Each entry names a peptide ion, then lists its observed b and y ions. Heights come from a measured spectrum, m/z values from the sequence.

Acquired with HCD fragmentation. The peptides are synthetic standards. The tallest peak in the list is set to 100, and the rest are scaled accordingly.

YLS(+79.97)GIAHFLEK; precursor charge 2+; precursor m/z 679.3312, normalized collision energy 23
peak_mz: 147.1128 i: 29 assignment: y1
peak_mz: 276.1554 i: 29 assignment: y2
peak_mz: 277.1547 i: 36 assignment: b2
peak_mz: 389.2395 i: 19 assignment: y3
peak_mz: 444.1530 i: 44 assignment: b3
peak_mz: 457.7584 i: 5 assignment: y8++
peak_mz: 536.3079 i: 35 assignment: y4
peak_mz: 541.2575 i: 100 assignment: y9++
peak_mz: 541.7571 i: 32 assignment: b9++
peak_mz: 597.7996 i: 13 assignment: y10++
peak_mz: 606.2784 i: 7 assignment: b10++
peak_mz: 614.2585 i: 31 assignment: b5
peak_mz: 673.3668 i: 41 assignment: y5
peak_mz: 744.4039 i: 91 assignment: y6
peak_mz: 822.3546 i: 19 assignment: b7
peak_mz: 857.4880 i: 9 assignment: y7
peak_mz: 914.5094 i: 49 assignment: y8
peak_mz: 969.4230 i: 8 assignment: b8
peak_mz: 1081.5078 i: 42 assignment: y9
peak_mz: 1082.5071 i: 35 assignment: b9
peak_mz: 1211.5497 i: 30 assignment: b10

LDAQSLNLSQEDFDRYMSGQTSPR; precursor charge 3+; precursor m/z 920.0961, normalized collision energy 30
peak_mz: 175.1190 i: 6 assignment: y1
peak_mz: 229.1183 i: 32 assignment: b2
peak_mz: 300.1554 i: 15 assignment: b3
peak_mz: 515.2460 i: 4 assignment: b5
peak_mz: 588.3100 i: 13 assignment: y5
peak_mz: 591.7878 i: 17 assignment: y10++
peak_mz: 722.8355 i: 35 assignment: y12++
peak_mz: 780.3490 i: 6 assignment: y13++
peak_mz: 844.8703 i: 14 assignment: y14++
peak_mz: 908.8996 i: 6 assignment: y15++
peak_mz: 952.4156 i: 81 assignment: y16++
peak_mz: 1008.9576 i: 43 assignment: y17++
peak_mz: 1057.4784 i: 16 assignment: b18++
peak_mz: 1065.9791 i: 100 assignment: y18++
peak_mz: 1122.5211 i: 33 assignment: y19++
peak_mz: 1166.0371 i: 79 assignment: y20++
peak_mz: 1182.5684 i: 4 assignment: y10
peak_mz: 1230.0664 i: 11 assignment: y21++
peak_mz: 1265.5850 i: 16 assignment: y22++
peak_mz: 1323.0985 i: 4 assignment: y23++

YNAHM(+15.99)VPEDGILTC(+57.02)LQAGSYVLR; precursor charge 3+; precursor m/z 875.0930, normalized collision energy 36
peak_mz: 175.1190 i: 43 assignment: y1
peak_mz: 278.1135 i: 6 assignment: b2
peak_mz: 288.2030 i: 18 assignment: y2
peak_mz: 349.1506 i: 2 assignment: b3
peak_mz: 387.2714 i: 11 assignment: y3
peak_mz: 479.7080 i: 2 assignment: b8++
peak_mz: 486.2096 i: 22 assignment: b4
peak_mz: 550.3348 i: 13 assignment: y4
peak_mz: 565.7322 i: 25 assignment: b10++
peak_mz: 622.2742 i: 9 assignment: b11++
peak_mz: 633.2449 i: 46 assignment: b5
peak_mz: 637.3668 i: 17 assignment: y5
peak_mz: 678.8163 i: 3 assignment: b12++
peak_mz: 694.3882 i: 99 assignment: y6
peak_mz: 732.3134 i: 83 assignment: b6
peak_mz: 765.4254 i: 99 assignment: y7
peak_mz: 893.4839 i: 100 assignment: y8
peak_mz: 958.4088 i: 3 assignment: b8
peak_mz: 1006.5680 i: 57 assignment: y9
peak_mz: 1073.4357 i: 5 assignment: b9
peak_mz: 1130.4572 i: 44 assignment: b10
peak_mz: 1166.5986 i: 50 assignment: y10
peak_mz: 1243.5413 i: 28 assignment: b11
peak_mz: 1267.6464 i: 55 assignment: y11
peak_mz: 1356.6252 i: 3 assignment: b12
peak_mz: 1380.7303 i: 17 assignment: y12

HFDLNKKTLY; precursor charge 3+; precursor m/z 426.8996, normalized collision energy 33
peak_mz: 182.0812 i: 100 assignment: y1
peak_mz: 285.1346 i: 46 assignment: b2
peak_mz: 295.1652 i: 4 assignment: y2
peak_mz: 378.1954 i: 3 assignment: b6++
peak_mz: 400.1616 i: 66 assignment: b3
peak_mz: 440.2686 i: 3 assignment: y7++
peak_mz: 442.2429 i: 12 assignment: b7++
peak_mz: 492.7667 i: 12 assignment: b8++
peak_mz: 513.2456 i: 26 assignment: b4
peak_mz: 524.3079 i: 12 assignment: y4
peak_mz: 549.3087 i: 10 assignment: b9++
peak_mz: 571.3162 i: 3 assignment: y9++
peak_mz: 627.2885 i: 14 assignment: b5
peak_mz: 652.4028 i: 9 assignment: y5
peak_mz: 755.3835 i: 10 assignment: b6
peak_mz: 766.4457 i: 4 assignment: y6

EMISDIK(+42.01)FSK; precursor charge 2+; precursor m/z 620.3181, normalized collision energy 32
peak_mz: 147.1128 i: 4 assignment: y1
peak_mz: 234.1448 i: 9 assignment: y2
peak_mz: 261.0904 i: 32 assignment: b2
peak_mz: 374.1744 i: 2 assignment: b3
peak_mz: 381.2133 i: 19 assignment: y3
peak_mz: 433.7346 i: 1 assignment: y7++
peak_mz: 490.2766 i: 2 assignment: y8++
peak_mz: 551.3188 i: 24 assignment: y4
peak_mz: 664.4028 i: 22 assignment: y5
peak_mz: 779.4298 i: 22 assignment: y6
peak_mz: 866.4618 i: 100 assignment: y7
peak_mz: 979.5459 i: 39 assignment: y8
peak_mz: 1110.5863 i: 2 assignment: y9

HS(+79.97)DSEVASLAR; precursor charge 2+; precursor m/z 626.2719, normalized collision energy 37
peak_mz: 175.1190 i: 68 assignment: y1
peak_mz: 246.1561 i: 11 assignment: y2
peak_mz: 305.0645 i: 26 assignment: b2
peak_mz: 420.0915 i: 8 assignment: b3
peak_mz: 446.2722 i: 23 assignment: y4
peak_mz: 517.3093 i: 44 assignment: y5
peak_mz: 616.3777 i: 56 assignment: y6
peak_mz: 735.2345 i: 7 assignment: b6
peak_mz: 745.4203 i: 29 assignment: y7
peak_mz: 832.4523 i: 100 assignment: y8
peak_mz: 947.4792 i: 82 assignment: y9
peak_mz: 1114.4777 i: 12 assignment: y10

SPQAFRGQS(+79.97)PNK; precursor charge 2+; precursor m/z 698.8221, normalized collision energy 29
peak_mz: 147.1128 i: 15 assignment: y1
peak_mz: 185.0921 i: 15 assignment: b2
peak_mz: 261.1557 i: 9 assignment: y2
peak_mz: 313.1506 i: 8 assignment: b3
peak_mz: 358.2085 i: 100 assignment: y3
peak_mz: 384.1878 i: 17 assignment: b4
peak_mz: 525.2068 i: 12 assignment: y4
peak_mz: 655.3061 i: 32 assignment: y11++
peak_mz: 687.3573 i: 25 assignment: b6
peak_mz: 710.2869 i: 16 assignment: y6
peak_mz: 744.3787 i: 12 assignment: b7
peak_mz: 872.4373 i: 26 assignment: b8
peak_mz: 1013.4564 i: 10 assignment: y8
peak_mz: 1084.4935 i: 14 assignment: y9

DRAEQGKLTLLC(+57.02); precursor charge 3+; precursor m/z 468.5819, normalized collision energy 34
peak_mz: 179.0485 i: 100 assignment: y1
peak_mz: 272.1353 i: 2 assignment: b2
peak_mz: 292.1326 i: 7 assignment: y2
peak_mz: 393.1987 i: 2 assignment: b7++
peak_mz: 449.7407 i: 12 assignment: b8++
peak_mz: 472.2150 i: 8 assignment: b4
peak_mz: 500.2645 i: 8 assignment: b9++
peak_mz: 556.8066 i: 5 assignment: b10++
peak_mz: 600.2736 i: 9 assignment: b5
peak_mz: 613.3486 i: 1 assignment: b11++
peak_mz: 657.2951 i: 10 assignment: b6
peak_mz: 785.3900 i: 12 assignment: b7
peak_mz: 898.4741 i: 9 assignment: b8
peak_mz: 999.5218 i: 2 assignment: b9

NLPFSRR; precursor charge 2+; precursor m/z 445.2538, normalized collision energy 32
peak_mz: 175.1190 i: 52 assignment: y1
peak_mz: 228.1343 i: 10 assignment: b2
peak_mz: 325.1870 i: 3 assignment: b3
peak_mz: 331.6903 i: 100 assignment: y5++
peak_mz: 388.2323 i: 13 assignment: y6++
peak_mz: 418.2521 i: 6 assignment: y3
peak_mz: 565.3205 i: 9 assignment: y4
peak_mz: 662.3733 i: 52 assignment: y5
peak_mz: 715.3886 i: 3 assignment: b6